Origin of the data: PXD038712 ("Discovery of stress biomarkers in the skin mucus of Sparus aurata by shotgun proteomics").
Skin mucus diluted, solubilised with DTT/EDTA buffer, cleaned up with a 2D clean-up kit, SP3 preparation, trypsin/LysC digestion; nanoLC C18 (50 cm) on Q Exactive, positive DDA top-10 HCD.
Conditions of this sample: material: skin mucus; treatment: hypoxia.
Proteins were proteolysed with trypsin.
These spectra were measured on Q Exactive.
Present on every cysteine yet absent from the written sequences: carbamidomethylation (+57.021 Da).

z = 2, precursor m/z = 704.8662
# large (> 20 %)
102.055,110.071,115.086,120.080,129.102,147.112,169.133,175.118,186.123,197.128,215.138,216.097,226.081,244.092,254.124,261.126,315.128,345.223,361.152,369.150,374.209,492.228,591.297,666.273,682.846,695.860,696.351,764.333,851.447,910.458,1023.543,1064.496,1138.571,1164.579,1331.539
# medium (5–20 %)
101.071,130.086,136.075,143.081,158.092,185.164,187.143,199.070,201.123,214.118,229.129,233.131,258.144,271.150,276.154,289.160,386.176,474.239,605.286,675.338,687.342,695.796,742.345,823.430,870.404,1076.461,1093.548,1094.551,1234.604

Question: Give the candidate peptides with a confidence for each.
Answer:
1. NRDLSTFTEVAR (confidence 0.90)

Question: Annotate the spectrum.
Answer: y1+ 175.118, y3+ 345.223, y7+ 823.430, y8+ 910.458, y9+ 1023.543, y10+ 1138.571, b2+ 271.150, b3+ 386.176, b6+ 687.342, b9+ 1064.496, b11+ 1234.604, y1-NH3+ 158.092, y2-NH3+ 229.129, b2-NH3+ 254.124, b3-NH3+ 369.150, p-H2O++ 695.860, p-NH3++ 696.351, imm. E 102.055, imm. F 120.080
Likely interfering peptide: NEANQFLVSEEK (2+), giving y1+ 147.112, b2+ 244.092, y2+ 276.154, b3+ 315.128, y4+ 492.228, y5+ 591.297, y7+ 851.447, y9+ 1093.548, y10+ 1164.579